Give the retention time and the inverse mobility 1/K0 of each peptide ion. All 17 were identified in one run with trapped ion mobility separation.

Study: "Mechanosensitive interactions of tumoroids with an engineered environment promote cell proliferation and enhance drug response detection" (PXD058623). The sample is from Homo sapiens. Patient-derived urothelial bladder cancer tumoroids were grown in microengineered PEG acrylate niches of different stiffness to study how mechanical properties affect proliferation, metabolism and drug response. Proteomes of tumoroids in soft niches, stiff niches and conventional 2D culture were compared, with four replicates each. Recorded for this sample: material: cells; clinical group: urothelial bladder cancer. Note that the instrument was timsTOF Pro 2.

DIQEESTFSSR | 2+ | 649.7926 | 15.4 min | 0.899
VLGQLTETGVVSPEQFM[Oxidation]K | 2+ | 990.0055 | 31.7 min | 1.136
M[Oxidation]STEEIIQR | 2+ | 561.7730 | 13.3 min | 0.841
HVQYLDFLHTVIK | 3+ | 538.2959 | 35.2 min | 0.811
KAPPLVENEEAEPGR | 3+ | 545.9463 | 13.2 min | 0.797
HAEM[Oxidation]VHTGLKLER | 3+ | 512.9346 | 10.1 min | 0.808
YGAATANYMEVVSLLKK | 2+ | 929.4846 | 36.3 min | 1.184
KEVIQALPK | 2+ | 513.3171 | 14.1 min | 0.833
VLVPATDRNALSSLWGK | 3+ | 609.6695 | 33.7 min | 0.808
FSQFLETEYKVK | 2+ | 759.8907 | 24.9 min | 1.050
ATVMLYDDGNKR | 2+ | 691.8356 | 15.0 min | 0.963
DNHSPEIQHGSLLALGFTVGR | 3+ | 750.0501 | 34.0 min | 1.000
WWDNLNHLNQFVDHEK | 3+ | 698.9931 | 32.5 min | 0.913
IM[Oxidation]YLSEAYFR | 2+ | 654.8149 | 31.6 min | 0.939
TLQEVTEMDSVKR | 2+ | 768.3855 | 17.9 min | 0.997
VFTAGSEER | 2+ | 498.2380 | 10.0 min | 0.821
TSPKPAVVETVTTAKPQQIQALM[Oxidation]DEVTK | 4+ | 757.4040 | 29.4 min | 1.008